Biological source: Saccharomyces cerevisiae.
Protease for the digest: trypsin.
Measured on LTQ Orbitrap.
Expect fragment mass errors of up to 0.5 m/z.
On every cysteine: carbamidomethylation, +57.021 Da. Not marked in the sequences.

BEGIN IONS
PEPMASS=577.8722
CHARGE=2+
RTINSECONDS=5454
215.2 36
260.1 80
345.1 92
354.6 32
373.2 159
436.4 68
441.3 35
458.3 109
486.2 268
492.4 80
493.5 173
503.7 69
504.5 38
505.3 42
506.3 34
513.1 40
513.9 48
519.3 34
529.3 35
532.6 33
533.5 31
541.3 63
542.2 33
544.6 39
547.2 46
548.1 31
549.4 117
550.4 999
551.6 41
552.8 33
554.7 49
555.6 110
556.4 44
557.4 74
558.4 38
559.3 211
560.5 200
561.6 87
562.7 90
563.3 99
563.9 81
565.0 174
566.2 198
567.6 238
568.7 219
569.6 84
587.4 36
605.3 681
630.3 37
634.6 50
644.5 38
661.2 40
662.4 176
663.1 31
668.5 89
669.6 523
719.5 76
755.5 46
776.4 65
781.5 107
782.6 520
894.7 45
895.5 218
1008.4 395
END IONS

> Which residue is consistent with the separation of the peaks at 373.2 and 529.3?
The step is 156.1; arginine (R) has residue mass 156.1 and matches it.

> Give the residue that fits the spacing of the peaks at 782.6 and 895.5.
A difference of 112.9 is observed; it matches leucine or isoleucine (L/I), residue mass 113.1.

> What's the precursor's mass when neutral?
1153.730 Da, from (m/z − 1.00728) × 2.

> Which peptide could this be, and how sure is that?
1. ENRIIRLLK 0.95

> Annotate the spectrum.
782.6 b6; 1008.4 b8; 895.5 b7; 373.2 y3; 260.1 y2; 755.5 y6; 894.7 y7-NH3; 529.3 y4